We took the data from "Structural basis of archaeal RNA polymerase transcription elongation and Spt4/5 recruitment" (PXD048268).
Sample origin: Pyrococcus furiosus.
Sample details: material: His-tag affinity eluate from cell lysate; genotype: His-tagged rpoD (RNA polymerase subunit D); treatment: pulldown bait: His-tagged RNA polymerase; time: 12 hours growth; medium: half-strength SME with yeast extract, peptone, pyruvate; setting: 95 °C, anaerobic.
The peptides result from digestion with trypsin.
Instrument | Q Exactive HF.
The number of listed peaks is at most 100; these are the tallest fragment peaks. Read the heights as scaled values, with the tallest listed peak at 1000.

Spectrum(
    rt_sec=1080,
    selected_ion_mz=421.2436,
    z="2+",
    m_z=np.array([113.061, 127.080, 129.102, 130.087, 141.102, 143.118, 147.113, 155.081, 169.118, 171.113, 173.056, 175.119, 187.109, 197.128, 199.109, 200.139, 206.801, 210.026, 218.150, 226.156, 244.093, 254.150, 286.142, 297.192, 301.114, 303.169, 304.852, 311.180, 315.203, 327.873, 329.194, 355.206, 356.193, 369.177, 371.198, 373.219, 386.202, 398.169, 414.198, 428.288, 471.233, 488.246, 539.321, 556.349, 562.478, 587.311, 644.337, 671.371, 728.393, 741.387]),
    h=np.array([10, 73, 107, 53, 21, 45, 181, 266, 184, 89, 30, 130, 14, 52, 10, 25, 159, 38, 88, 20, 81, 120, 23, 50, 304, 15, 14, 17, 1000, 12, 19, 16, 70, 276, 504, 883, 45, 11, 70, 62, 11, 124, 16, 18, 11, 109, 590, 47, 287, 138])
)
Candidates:
#1 IGDQIPAK [0.99]
PTMs: none
Molecular formula: C37H64N10O12
Theoretical neutral mass: 840.4705 Da
Share of listed intensity explained: 38%
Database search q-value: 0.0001
Protein: Small ribosomal subunit protein eS6 (rps6e, Q8U3H8)
Residues: 34-41
Organism: Pyrococcus furiosus
Neutral mass: 840.473 Da
Order taken from the database: none
Fragment annotation:
147.113  y1
218.150  y2
315.203  y3
428.288  y4
556.349  y5
671.371  y6
728.393  y7
171.113  b2
286.142  b3
414.198  b4
129.102  y1-H2O
130.087  y1-NH3
200.139  y2-H2O
297.192  y3-H2O
539.321  y5-NH3
143.118  a2
386.202  a4
301.114  int(GDQ)